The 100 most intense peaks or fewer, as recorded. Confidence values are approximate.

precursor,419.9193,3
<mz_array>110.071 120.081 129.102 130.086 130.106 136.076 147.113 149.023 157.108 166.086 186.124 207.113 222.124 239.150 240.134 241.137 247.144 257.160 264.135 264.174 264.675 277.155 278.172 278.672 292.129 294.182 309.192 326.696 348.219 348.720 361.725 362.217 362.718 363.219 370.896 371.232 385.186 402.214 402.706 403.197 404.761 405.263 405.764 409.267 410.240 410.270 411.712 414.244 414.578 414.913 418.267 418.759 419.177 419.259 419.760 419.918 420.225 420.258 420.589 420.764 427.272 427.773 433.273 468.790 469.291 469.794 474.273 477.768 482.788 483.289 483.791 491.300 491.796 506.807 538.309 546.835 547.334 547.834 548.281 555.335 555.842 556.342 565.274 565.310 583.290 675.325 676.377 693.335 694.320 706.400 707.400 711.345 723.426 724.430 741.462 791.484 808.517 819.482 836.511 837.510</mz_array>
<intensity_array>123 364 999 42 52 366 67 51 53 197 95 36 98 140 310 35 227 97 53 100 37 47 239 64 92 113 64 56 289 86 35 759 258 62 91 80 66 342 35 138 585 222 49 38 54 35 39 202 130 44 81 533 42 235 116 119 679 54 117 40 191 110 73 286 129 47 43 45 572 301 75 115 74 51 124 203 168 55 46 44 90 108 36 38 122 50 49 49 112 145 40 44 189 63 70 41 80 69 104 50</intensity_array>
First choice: RRLEPAIQKF
Conf.: 99%
Close rivals: none found
Modified residues: none; Chemical formula: C57H96N18O14; Monoisotopic mass: 1256.7353 Da; Mass error: +0.6 ppm; Intensity explained: 36%; Bond coverage: 7 of 9; From protein: Syntaxin-17 (STX17, P56962); Position in protein: 11-20; Organism: Homo sapiens; Measured neutral mass: 1256.736 Da
Assignments:
  362.217 b6++
  482.788 b8++
  120.081 imm F
  483.289 b8++ isotope
  362.718 b6++ isotope
  278.172 b4++
  546.835 b9++
  414.244 precursor-NH3+++
  166.086 y1+
  723.426 b6+
  547.334 b9++ isotope
  706.400 b6-NH3+
  414.578 precursor-NH3+++ isotope
  538.309 b4-NH3+
  419.918 precursor+++
  294.182 y2+
  836.511 b7+
  808.517 a7+
  483.791 b8++ 2nd isotope
  819.482 b7-NH3+
  278.672 b4++ isotope
  724.430 b6+ isotope
  363.219 b6++ 2nd isotope
  326.696 b5++
  547.834 b9++ 2nd isotope
  410.240 int PAIQ
  157.108 b2++
  837.510 b7+ isotope
  277.155 y2-NH3+
  555.335 b4+
  414.913 precursor-NH3+++ 2nd isotope
  474.273 b8-NH3++
  707.400 b6-NH3+ isotope
  409.267 b3-NH3+

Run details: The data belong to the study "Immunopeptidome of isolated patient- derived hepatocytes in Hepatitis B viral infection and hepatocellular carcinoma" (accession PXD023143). The analysed material came from Homo sapiens. Peptides analyzed as is, no protease digest. MS instrument: Orbitrap Fusion Lumos | fragmentation: HCD.